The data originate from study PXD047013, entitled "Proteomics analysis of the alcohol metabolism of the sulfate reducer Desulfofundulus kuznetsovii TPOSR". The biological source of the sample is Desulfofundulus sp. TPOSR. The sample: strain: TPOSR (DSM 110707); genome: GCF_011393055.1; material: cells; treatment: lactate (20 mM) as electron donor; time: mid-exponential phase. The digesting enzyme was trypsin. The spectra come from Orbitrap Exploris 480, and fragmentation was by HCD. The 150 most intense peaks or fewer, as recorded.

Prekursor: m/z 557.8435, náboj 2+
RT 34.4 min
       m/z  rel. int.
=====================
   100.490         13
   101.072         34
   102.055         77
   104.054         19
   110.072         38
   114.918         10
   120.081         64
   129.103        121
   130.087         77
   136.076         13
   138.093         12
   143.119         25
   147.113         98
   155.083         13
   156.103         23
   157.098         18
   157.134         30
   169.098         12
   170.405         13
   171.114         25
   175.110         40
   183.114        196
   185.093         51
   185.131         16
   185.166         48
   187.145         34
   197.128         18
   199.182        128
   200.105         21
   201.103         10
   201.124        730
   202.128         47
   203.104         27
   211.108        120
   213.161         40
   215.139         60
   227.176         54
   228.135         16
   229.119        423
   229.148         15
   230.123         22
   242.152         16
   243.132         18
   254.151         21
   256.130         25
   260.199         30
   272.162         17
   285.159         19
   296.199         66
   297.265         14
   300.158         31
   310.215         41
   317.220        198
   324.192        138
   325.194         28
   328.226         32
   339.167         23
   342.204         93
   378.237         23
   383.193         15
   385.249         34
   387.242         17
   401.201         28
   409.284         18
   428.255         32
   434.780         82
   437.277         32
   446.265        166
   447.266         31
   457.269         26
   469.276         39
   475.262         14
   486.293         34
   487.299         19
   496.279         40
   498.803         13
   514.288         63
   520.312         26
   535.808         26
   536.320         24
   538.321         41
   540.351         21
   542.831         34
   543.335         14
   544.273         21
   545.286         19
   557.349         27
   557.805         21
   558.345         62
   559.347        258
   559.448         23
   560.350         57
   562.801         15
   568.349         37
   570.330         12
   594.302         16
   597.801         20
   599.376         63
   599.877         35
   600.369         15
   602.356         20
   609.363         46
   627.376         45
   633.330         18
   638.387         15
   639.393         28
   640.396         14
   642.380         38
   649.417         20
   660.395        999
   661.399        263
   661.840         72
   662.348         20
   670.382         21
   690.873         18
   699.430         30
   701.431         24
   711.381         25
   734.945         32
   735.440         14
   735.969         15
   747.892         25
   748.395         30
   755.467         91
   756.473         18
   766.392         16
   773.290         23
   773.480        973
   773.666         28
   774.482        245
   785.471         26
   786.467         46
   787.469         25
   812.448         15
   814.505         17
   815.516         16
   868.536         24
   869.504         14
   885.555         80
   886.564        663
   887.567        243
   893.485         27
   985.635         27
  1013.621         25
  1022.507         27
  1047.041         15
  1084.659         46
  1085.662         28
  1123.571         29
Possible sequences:
  EVILTLEGLK (99%)
Mods: none | Calculated mass: 1113.6645 Da | Error: +7.1 ppm | Explained intensity: 69% | Cleavages seen: 8 of 9 | Protein: Transcription elongation factor GreA (greA, A0A1M6JXJ7) | Residues: 5-14 | Measured neutral mass: 1113.672 Da
Fragment ions: 147.113 (y1); 260.199 (y2); 317.220 (y3); 446.265 (y4); 660.395 (y6); 773.480 (y7); 387.242 (y7²⁺); 886.564 (y8); 985.635 (y9); 229.119 (b2); 342.204 (b3); 129.103 (y1-H2O); 130.087 (y1-NH3); 428.255 (y4-H2O); 642.380 (y6-H2O); 755.467 (y7-H2O); 378.237 (y7-H2O²⁺); 434.780 (y8-H2O²⁺); 211.108 (b2-H2O); 324.192 (b3-H2O); 437.277 (b4-H2O); 538.321 (b5-H2O); 102.055 (a1); 201.124 (a2); 143.119 (int. GL-CO); 171.114 (int. GL); 185.166 (int. VI-CO); 187.145 (int. LT-CO); 197.128 (int. LT-H2O); 199.182 (int. IL-CO); 213.161 (int. VI); 215.139 (int. LT); 227.176 (int. IL); 243.132 (int. LE); 300.158 (int. LEG); 310.215 (int. ILT-H2O); 328.226 (int. ILT); 401.201 (int. TLEG); 457.269 (int. LTLE); 202.128 (a2 13C); 230.123 (b2 13C); 325.194 (b3-H2O 13C); 447.266 (y4 13C); 661.399 (y6 13C); 756.473 (y7-H2O 13C); 774.482 (y7 13C); 887.567 (y8 13C)
Probable co-eluting peptide: LAGGVAVIQVGAATETEMKEKK (4+), giving 185.131 (b2); 242.152 (b3); 469.276 (b6); 568.349 (b7); 893.485 (y7); 1123.571 (y9)